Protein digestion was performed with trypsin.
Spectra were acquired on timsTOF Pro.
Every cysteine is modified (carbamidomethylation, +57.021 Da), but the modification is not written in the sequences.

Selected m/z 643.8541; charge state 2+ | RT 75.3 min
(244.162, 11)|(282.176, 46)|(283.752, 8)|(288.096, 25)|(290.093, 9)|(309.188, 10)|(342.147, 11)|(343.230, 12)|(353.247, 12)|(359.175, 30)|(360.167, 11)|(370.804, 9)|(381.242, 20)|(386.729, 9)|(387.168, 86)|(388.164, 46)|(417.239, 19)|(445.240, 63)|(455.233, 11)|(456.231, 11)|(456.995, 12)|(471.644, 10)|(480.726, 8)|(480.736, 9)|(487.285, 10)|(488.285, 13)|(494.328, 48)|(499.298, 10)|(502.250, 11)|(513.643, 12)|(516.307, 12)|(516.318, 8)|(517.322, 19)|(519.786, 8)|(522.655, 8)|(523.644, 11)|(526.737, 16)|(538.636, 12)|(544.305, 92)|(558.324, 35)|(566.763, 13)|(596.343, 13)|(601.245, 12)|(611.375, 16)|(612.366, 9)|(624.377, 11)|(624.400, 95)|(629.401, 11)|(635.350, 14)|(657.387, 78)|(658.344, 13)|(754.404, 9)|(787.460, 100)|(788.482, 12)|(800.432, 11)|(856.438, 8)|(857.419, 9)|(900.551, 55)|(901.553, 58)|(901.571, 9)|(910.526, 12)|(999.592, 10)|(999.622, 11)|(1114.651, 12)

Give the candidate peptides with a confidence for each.
(+42.01)-MNVIYPLAVPK (99%)

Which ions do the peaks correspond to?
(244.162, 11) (y(2))|(282.176, 46) (PLA internal)|(283.752, 8) (?)|(288.096, 25) (b(2))|(290.093, 9) (?)|(309.188, 10) (?)|(342.147, 11) (?)|(343.230, 12) (y(3))|(353.247, 12) (?)|(359.175, 30) (a(3))|(360.167, 11) (?)|(370.804, 9) (?)|(381.242, 20) (PLAV internal)|(386.729, 9) (?)|(387.168, 86) (b(3))|(388.164, 46) (?)|(417.239, 19) (?)|(445.240, 63) (YPLA internal)|(455.233, 11) (?)|(456.231, 11) (?)|(456.995, 12) (?)|(471.644, 10) (?)|(480.726, 8) (?)|(480.736, 9) (?)|(487.285, 10) (IYPL internal)|(488.285, 13) (?)|(494.328, 48) (?)|(499.298, 10) (?)|(502.250, 11) (?)|(513.643, 12) (?)|(516.307, 12) (?)|(516.318, 8) (?)|(517.322, 19) (?)|(519.786, 8) (?)|(522.655, 8) (?)|(523.644, 11) (?)|(526.737, 16) (?)|(538.636, 12) (?)|(544.305, 92) (?)|(558.324, 35) (?)|(566.763, 13) (?)|(596.343, 13) (?)|(601.245, 12) (?)|(611.375, 16) (?)|(612.366, 9) (?)|(624.377, 11) (?)|(624.400, 95) (y(6))|(629.401, 11) (?)|(635.350, 14) (precursor-NH3^2)|(657.387, 78) (?)|(658.344, 13) (?)|(754.404, 9) (?)|(787.460, 100) (y(7))|(788.482, 12) (?)|(800.432, 11) (?)|(856.438, 8) (b(7)-NH3)|(857.419, 9) (?)|(900.551, 55) (y(8))|(901.553, 58) (y(8) iso1)|(901.571, 9) (?)|(910.526, 12) (?)|(999.592, 10) (?)|(999.622, 11) (y(9))|(1114.651, 12) (?)